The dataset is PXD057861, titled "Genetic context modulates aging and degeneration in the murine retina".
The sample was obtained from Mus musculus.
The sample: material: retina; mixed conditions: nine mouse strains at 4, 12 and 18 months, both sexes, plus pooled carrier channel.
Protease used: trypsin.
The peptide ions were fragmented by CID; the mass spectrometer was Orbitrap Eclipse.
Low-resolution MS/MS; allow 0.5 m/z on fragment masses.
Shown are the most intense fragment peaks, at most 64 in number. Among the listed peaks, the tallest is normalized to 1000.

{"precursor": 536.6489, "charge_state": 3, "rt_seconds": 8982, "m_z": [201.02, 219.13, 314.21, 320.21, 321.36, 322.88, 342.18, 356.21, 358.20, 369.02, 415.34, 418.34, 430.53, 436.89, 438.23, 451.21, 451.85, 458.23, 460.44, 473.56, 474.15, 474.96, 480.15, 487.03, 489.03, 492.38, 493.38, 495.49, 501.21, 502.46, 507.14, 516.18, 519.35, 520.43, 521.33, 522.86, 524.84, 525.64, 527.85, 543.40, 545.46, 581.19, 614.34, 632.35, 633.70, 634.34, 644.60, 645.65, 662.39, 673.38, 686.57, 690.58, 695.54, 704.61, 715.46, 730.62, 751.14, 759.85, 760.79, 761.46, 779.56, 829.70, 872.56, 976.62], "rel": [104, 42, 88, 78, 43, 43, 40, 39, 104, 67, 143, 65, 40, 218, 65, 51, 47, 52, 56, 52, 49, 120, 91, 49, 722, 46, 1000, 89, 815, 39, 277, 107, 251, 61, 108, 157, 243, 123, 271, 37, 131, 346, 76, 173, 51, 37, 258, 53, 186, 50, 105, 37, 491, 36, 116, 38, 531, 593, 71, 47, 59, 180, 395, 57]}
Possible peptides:
#1 (tmtpro)-ILLANFLAQTEA 99%
Modified residues: a TMTpro tag on the N-terminus
Elemental formula: C68[13C]7H123N15[15N]2O21
Theoretical neutral mass: 1606.9255 Da
Bonds covered: 10 of 11
Peptide ends: one end was not made by the enzyme
Stretches of unproven order: none
Peak annotations: 219.13 y2, 320.21 y3, 519.35 y5, 632.35 y6, 779.56 y7, 418.34 b1, 644.60 b3, 715.46 b4, 829.70 b5, 976.62 b6, 489.03 b6++, 545.46 b7++, 581.19 b8++, 695.54 b10++, 759.85 b11++, 480.15 b6-H2O++, 686.57 b10-H2O++, 751.14 b11-H2O++, 520.43 y5 M+1, 645.65 b3 M+1